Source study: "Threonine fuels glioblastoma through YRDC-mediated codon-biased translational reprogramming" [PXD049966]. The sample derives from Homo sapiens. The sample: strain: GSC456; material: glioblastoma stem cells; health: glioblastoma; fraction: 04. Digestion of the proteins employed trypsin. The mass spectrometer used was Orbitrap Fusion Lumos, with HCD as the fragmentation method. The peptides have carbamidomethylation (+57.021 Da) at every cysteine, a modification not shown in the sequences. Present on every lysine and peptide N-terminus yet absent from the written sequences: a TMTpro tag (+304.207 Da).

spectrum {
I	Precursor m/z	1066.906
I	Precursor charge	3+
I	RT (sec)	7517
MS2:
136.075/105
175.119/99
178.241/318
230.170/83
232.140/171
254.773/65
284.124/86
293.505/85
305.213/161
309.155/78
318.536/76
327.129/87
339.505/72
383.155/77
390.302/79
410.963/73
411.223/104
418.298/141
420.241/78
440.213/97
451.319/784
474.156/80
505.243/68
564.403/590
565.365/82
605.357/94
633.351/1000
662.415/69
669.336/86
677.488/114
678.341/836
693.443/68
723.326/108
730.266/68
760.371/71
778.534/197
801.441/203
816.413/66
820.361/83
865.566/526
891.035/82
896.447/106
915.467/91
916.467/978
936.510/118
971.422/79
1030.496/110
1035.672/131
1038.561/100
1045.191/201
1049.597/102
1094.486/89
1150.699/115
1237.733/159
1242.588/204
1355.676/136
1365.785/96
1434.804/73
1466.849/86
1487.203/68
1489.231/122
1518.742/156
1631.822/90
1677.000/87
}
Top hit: DGGVPADPDNIYLTTGASDGISTILK
Posterior probability: 0.99
Chemical formula: C128[13C]14H230N30[15N]4O48
Theoretical neutral mass: 3197.6953 Da
Species: Homo sapiens
Interpreted peaks: 136.08 -> immonium Y, 284.12 -> PAD internal, 305.21 -> cleaved tag, 327.13 -> PDN internal, 420.24 -> b_1+, 440.21 -> PDNI internal, 451.32 -> y_1+, 564.40 -> y_2+, 605.36 -> a_4+, 633.35 -> b_4+, 677.49 -> y_3+, 778.53 -> y_4+, 801.44 -> b_6+, 865.57 -> y_5+, 916.47 -> b_7+, 1035.67 -> y_7+, 1150.70 -> y_8+, 1237.73 -> y_9+, 1242.59 -> b_10+, 1355.68 -> b_11+, 1365.79 -> y_11+, 1466.85 -> y_12+, 1518.74 -> b_12+, 1631.82 -> b_13+